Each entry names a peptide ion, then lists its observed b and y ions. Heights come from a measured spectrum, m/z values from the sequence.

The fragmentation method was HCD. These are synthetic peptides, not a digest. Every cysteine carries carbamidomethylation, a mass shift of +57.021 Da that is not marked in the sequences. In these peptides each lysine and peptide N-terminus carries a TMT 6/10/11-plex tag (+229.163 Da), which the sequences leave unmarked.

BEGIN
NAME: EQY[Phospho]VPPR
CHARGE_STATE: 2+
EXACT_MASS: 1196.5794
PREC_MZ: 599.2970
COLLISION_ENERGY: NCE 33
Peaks
175.119,760 (y1);
272.172,310 (y2);
359.213,310 (b1);
369.224,880 (y3);
468.293,90 (y4);
487.271,120 (b2);
730.301,360 (b3);
829.369,1000 (b4);
839.381,140 (y6);
926.422,130 (b5)
END

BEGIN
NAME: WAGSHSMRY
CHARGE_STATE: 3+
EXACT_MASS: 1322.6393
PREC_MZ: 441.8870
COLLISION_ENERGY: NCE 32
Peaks
182.081,220 (y1);
347.160,170 (y5++);
384.703,60 (b5++);
416.250,140 (b1);
469.223,150 (y3);
487.287,160 (b2);
544.308,480 (b3);
556.255,1000 (y4);
631.340,730 (b4);
693.314,140 (y5);
780.346,50 (y6);
837.367,70 (y7);
908.404,110 (y8)
END

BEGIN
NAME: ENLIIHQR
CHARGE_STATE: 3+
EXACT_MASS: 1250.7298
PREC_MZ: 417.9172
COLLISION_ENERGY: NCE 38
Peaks
175.119,220 (y1);
220.622,150 (y3++);
277.164,30 (y4++);
303.178,170 (y2);
359.213,170 (b1);
440.236,430 (y3);
473.256,1000 (b2);
553.320,510 (y4);
586.340,590 (b3);
666.405,70 (y5);
699.424,110 (b4);
812.508,10 (b5)
END

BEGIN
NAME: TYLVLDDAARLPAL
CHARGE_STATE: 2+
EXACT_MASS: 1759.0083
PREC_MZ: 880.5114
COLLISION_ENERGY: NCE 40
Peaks
132.102,20 (y1);
203.139,60 (y2);
300.192,460 (y3);
331.218,870 (b1);
413.276,100 (y4);
494.281,890 (b2);
569.377,80 (y5);
607.365,1000 (b3);
640.414,50 (y6);
674.377,210 (b10++);
706.434,860 (b4);
711.451,910 (y7);
819.518,160 (b5);
826.478,590 (y8);
934.545,220 (b6);
941.505,110 (y9);
1049.572,330 (b7);
1054.589,130 (y10);
1120.609,90 (b8);
1153.658,160 (y11);
1191.646,100 (b9);
1266.742,70 (y12);
1429.805,80 (y13)
END

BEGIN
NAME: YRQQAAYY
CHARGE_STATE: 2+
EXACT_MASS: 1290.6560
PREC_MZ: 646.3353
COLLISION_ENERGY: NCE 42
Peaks
182.081,726 (y1);
345.145,353 (y2);
393.234,451 (b1);
403.230,1000 (b4++);
438.748,921 (b5++);
474.267,588 (b6++);
549.335,510 (b2);
555.798,137 (b7++);
677.393,863 (b3);
805.452,451 (b4);
876.489,529 (b5);
899.437,157 (y7);
947.526,529 (b6)
END

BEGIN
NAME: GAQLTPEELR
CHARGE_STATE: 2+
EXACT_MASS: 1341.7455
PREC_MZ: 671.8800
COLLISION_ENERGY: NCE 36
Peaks
175.119,480 (y1);
287.192,140 (b1);
288.203,950 (y2);
358.229,200 (b2);
417.246,240 (y3);
486.287,410 (b3);
599.371,500 (b4);
643.341,250 (y5);
700.419,1000 (b5);
744.389,140 (y6);
857.473,150 (y7);
926.514,230 (b7);
985.531,110 (y8);
1055.557,480 (b8);
1056.568,190 (y9);
1168.641,120 (b9)
END

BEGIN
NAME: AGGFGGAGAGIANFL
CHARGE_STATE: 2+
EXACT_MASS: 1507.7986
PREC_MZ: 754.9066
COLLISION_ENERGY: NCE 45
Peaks
132.102,40 (y1);
279.170,130 (y2);
301.207,220 (b1);
358.229,130 (b2);
415.250,270 (b3);
562.319,240 (b4);
619.340,230 (b5);
676.362,1000 (b6);
747.399,340 (b7);
804.420,770 (b8);
875.457,400 (b9);
932.479,630 (b10);
1045.563,10 (b11);
1116.600,10 (b12)
END